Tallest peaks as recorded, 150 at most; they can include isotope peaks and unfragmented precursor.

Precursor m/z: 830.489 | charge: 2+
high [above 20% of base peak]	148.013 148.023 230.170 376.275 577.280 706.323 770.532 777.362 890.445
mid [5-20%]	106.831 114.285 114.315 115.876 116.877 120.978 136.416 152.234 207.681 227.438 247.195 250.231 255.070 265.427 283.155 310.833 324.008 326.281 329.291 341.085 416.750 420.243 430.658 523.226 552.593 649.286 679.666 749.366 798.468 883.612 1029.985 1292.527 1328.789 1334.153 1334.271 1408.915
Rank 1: (+229.16)-W(+31.99)EEAIPLALK(+229.16), very likely, 90%
Modifications: a TMT 6/10/11-plex tag on the N-terminus, dioxidation on W1 and a TMT 6/10/11-plex tag on K10 | Chemical formula: C72[13C]8H128N14[15N]2O21 | Share of listed intensity explained: 50% | Backbone bonds with an ion: 5 of 9 | Source protein: Leukotriene A-4 hydrolase (Lta4h, P24527) | Measured neutral mass: 1658.963 Da
Peak assignments: 230.17 intact tag; 376.28 y1; 420.24 a1; 577.28 b2; 706.32 b3; 749.37 a4; 770.53 y5; 777.36 b4; 883.61 y6; 890.45 b5

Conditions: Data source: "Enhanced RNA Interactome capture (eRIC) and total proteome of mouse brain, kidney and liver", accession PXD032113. Source species: Mus musculus. Proteins were cut into peptides with trypsin. The mass spectrometer was Orbitrap Fusion Lumos.